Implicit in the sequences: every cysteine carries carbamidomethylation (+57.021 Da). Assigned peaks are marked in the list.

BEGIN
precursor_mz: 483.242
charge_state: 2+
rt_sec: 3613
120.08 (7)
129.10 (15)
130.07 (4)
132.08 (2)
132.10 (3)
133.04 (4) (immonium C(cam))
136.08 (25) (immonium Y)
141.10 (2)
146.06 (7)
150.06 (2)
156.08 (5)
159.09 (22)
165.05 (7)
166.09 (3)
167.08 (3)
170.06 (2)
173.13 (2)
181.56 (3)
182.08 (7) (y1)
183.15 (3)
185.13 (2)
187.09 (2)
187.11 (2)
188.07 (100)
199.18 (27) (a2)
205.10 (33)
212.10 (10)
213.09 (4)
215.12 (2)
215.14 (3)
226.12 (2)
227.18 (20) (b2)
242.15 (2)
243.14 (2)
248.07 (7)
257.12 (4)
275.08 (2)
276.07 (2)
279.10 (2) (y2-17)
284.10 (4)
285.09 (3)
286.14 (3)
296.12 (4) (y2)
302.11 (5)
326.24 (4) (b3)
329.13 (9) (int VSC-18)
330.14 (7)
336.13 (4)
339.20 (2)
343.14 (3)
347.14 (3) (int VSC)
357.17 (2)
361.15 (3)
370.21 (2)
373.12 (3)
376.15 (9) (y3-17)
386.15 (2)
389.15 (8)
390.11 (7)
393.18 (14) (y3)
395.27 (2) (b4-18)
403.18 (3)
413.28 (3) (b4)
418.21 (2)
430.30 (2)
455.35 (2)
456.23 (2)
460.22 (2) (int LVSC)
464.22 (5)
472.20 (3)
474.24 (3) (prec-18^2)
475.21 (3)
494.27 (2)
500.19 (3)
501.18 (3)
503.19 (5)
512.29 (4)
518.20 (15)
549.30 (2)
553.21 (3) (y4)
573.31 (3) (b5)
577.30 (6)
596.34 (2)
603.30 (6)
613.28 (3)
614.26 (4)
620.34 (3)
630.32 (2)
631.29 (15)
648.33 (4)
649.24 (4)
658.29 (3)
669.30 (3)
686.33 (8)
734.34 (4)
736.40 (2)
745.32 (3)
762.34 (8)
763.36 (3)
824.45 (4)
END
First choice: LLVSCPNY
ID confidence: confident, 99%
Alternative assignments: nothing close
Modified residues: only the fixed ones
Monoisotopic mass: 964.4688 Da
Matched intensity: 23%
Cleavages seen: 6 of 7
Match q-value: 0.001
Protein match: Very-long-chain enoyl-CoA reductase (TECR, Q9NZ01)
Residues: 241-248
Protein's organism: Homo sapiens
Precursor neutral mass: 964.469 Da
Order not shown by the fragments: none

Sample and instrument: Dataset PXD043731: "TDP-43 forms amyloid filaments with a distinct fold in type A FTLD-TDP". Origin (species): Homo sapiens. The peptides come from proteins digested with chymotrypsin. Fragmentation was carried out by HCD, with Orbitrap Eclipse as the instrument.